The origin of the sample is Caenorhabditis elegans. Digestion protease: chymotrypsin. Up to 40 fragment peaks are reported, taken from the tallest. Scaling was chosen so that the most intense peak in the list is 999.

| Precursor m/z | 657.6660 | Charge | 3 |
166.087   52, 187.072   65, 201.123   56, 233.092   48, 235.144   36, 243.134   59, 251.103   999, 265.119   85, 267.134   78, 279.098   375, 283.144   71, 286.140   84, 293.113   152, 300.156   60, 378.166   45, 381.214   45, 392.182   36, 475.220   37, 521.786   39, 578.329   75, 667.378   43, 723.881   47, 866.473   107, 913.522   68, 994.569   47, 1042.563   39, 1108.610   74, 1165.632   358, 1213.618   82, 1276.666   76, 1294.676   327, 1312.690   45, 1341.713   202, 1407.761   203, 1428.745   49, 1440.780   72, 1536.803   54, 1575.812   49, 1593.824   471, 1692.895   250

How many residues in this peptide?
It has 17 residues.

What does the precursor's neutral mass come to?
1969.976 Da, i.e. (m/z − 1.00728) × 3.

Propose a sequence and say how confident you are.
DYVGEIEGNKSRIEKSF [99%]

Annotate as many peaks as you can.
166.087: y1; 381.214: y3; 866.473: y7; 994.569: y8; 1108.610: y9; 1165.632: y10; 1294.676: y11; 1407.761: y12; 1536.803: y13; 1593.824: y14; 1692.895: y15; 279.098: b2; 378.166: b3; 1276.666: y11-H2O; 1575.812: y14-H2O; 251.103: a2; 187.072: internal GE; 243.134: internal EI; 286.140: internal VGE; 300.156: internal GEI